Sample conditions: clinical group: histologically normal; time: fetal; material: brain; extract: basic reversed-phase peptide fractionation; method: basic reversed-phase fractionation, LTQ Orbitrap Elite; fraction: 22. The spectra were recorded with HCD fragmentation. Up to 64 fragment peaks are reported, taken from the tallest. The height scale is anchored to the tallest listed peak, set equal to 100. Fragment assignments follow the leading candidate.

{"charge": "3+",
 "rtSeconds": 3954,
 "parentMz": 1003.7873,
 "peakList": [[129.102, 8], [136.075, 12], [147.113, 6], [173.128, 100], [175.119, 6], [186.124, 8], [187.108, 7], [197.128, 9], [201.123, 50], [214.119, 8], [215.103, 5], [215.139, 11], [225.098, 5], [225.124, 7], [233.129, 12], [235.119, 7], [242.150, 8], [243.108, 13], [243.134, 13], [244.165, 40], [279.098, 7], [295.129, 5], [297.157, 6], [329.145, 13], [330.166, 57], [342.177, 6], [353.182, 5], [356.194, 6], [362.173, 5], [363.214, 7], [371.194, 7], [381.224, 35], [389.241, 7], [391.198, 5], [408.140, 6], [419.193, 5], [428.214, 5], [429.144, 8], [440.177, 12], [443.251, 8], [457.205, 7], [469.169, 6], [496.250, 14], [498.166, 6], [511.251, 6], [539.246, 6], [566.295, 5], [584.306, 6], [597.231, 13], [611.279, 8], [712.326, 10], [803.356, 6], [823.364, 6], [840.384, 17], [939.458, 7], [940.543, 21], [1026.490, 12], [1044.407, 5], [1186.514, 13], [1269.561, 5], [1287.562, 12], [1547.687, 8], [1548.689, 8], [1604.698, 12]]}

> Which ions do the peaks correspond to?
y1 (147.113), y2 (244.165), y3 (381.224), y4 (496.250), y5 (611.279), y6 (712.326), y7 (840.384), y8 (939.458), y9 (1026.490), y10 (1186.514), y11 (1287.562), y13 (1547.687), y14 (1604.698), b2 (201.123), b3 (330.166), b4 (443.251), y1-H2O (129.102), y3-H2O (363.214), y7-NH3 (823.364), y11-H2O (1269.561), a2 (173.128), internal NV-CO (186.124), internal SV (187.108), internal NV (214.119), internal VD (215.103), internal IE-CO (215.139), internal IE-H2O (225.124), internal HP (235.119), internal IQ (242.150), internal QN (243.108), internal IE (243.134), internal YD (279.098), internal NVD (329.145), internal QNV (342.177), internal EIQ-H2O (353.182), internal IQN (356.194), internal PYT (362.173), internal EIQ (371.194), internal YDE (408.140), internal GPYT (419.193), internal NVDV (428.214), internal QNVD (457.205), internal TDN(+0.98)H (469.169), Y immonium (136.075), y13 isotope (1548.689)

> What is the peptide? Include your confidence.
SIEIQNVDVYDEGPYTC(+57.02)SVQTDN(+0.98)HPK
Conf.: almost certain
Close rivals: none found

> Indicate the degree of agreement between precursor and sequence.
Against the calculated m/z of 1003.7855, the error is +1.8 ppm.

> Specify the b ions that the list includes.
b2, b3 and b4.

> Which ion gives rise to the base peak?
For m/z 173.128, the assignment is a2: the first 2 residues (SI), charge 1+, minus CO.